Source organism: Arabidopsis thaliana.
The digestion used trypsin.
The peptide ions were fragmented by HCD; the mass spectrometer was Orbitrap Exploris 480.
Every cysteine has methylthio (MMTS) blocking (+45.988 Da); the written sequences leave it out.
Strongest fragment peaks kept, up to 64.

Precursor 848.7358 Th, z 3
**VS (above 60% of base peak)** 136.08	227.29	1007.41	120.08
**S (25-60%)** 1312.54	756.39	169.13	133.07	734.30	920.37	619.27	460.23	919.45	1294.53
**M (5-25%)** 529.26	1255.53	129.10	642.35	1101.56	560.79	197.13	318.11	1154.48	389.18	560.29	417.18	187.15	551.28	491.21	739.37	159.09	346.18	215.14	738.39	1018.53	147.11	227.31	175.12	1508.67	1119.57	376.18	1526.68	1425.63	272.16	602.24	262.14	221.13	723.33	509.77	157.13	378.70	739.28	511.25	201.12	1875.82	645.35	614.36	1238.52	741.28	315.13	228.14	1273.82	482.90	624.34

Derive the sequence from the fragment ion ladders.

The precursor at m/z 848.7358, charge 3+, has a neutral mass of 2543.186 Da.

y ladder (C-terminus first), start = water + proton (19.018):
y1 147.11: +128.09 = K
y2 262.14: +115.03 = D
y3 376.18: +114.04 = N
y4 491.21: +115.03 = D
y5 619.27: +128.06 = Q
y6 734.30: +115.03 = D
y7 920.37: +186.07 = W
y8 1007.41: +87.04 = S
y9 1154.48: +147.07 = F
y10 1255.53: +101.05 = T
y11 1312.54: +57.01 = G
y12 1425.63: +113.09 = L/I
y13 1526.68: +101.05 = T
The gap from the last y ion to the whole peptide (MH+) is 1017.51, which corresponds to residues left unassigned

b series, reading in from the N-terminus, initial value a proton (1.007):
b2 197.13: +196.12 = a gap, perhaps P + V
b 529.26: +332.13 = residues left unassigned
b 642.35: +113.09 = L/I
b 756.39: +114.04 = N
b 919.45: +163.06 = Y
b 1018.53: +99.08 = V
b 1119.57: +101.04 = T

Result: <196.12><332.13>LNYVTLGTFSWDQDNDK, incomplete where a mass is shown. L is written for L/I.

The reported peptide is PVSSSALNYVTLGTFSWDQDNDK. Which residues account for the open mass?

- PV: calculated 196.121, observed 196.12
- SSSA: calculated 332.133, observed 332.13
The whole peptide comes to 2543.182 Da, against 2543.186 measured.

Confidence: confident, 99%
Labelled peaks:
120.08: imm F
129.10: y1-H2O
136.08: imm Y
147.11: y1
159.09: imm W
169.13: a2
187.15: internal-TL-CO
197.13: b2
201.12: internal-VT
215.14: internal-TL
228.14: internal-LN
262.14: y2
272.16: internal-SAL
376.18: y3
491.21: y4
511.25: b6-H2O
529.26: b6
602.24: y5-NH3
619.27: y5
624.34: b7-H2O
642.35: b7
734.30: y6
738.39: b8-H2O
739.37: b8-NH3
756.39: b8
919.45: b9
920.37: y7
1007.41: y8
1018.53: b10
1101.56: b11-H2O
1119.57: b11
1154.48: y9
1255.53: y10
1294.53: y11-H2O
1312.54: y11
1425.63: y12
1508.67: y13-H2O
1526.68: y13